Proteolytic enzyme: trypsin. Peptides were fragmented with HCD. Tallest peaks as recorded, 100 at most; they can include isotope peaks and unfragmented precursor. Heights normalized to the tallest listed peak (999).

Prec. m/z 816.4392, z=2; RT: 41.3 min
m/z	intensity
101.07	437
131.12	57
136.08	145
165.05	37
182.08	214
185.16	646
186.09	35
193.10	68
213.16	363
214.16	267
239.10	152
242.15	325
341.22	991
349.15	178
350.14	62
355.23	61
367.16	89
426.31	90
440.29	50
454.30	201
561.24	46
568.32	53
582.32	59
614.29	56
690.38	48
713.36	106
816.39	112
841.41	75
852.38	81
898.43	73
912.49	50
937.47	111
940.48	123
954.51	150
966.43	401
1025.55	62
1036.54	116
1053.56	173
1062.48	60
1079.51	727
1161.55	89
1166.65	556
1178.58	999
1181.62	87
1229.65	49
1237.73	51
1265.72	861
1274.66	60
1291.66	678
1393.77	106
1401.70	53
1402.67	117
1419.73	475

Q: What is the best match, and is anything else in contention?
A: VIQIVINRDDVQGY
Posterior probability: 99%
Not ruled out: none close

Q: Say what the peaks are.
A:
- y1, 182.08
- y2, 239.10
- y3, 367.16
- y7, 852.38
- y8, 966.43
- y9, 1079.51
- y10, 1178.58
- y11, 1291.66
- y12, 1419.73
- b2, 213.16
- b3, 341.22
- b4, 454.30
- b10, 1166.65
- b11, 1265.72
- b12, 1393.77
- y3-H2O, 349.15
- y3-NH3, 350.14
- y9-NH3, 1062.48
- y10-NH3, 1161.55
- a2, 185.16
- a4, 426.31
- a11, 1237.73
- int QG, 186.09
- int IQ-CO, 214.16
- int IQ, 242.15
- int IQI, 355.23
- int IVIN, 440.29
- Q immonium, 101.07
- Y immonium, 136.08

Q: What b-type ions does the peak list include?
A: b2, b3, b4, b10, b11 and b12.

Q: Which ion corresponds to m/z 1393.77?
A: m/z 1393.77: b12, the first 12 residues (VIQIVINRDDVQ), charge 1+.

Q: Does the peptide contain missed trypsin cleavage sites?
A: It contains 1, located after R8.

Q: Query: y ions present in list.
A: y1, y2, y3, y7, y8, y9, y10, y11 and y12.